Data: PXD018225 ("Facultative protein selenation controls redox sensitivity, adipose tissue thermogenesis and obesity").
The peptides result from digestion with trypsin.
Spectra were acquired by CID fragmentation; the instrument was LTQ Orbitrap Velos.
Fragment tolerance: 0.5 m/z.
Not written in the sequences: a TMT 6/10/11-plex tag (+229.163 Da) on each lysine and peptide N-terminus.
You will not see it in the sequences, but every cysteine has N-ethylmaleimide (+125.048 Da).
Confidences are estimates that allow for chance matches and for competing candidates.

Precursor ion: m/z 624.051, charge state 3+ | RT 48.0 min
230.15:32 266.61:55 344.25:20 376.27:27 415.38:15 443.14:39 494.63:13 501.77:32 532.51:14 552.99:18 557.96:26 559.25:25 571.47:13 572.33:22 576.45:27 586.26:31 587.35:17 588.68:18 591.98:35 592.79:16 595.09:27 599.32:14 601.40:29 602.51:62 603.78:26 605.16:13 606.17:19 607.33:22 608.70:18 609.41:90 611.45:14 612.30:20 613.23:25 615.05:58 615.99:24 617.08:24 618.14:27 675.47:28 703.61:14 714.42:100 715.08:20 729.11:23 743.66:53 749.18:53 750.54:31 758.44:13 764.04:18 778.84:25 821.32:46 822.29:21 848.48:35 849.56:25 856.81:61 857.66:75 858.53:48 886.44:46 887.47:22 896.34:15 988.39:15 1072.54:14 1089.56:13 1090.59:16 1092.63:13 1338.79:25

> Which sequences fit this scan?
NVPPIVFVQDKR, probability 95%

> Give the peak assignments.
y2 = 532.51, y2++ = 266.61, y10++ = 714.42, y11++ = 764.04, b1 = 344.25, b2 = 443.14, b5 = 750.54, b9++ = 612.30, b10 = 1338.79, b11++ = 848.48, y4-NH3 = 758.44, a2 = 415.38

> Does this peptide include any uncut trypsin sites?
Yes, 1; the enzyme did not cut after K11.

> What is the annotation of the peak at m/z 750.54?
m/z 750.54: b5, the first 5 residues (NVPPI), charge 1+.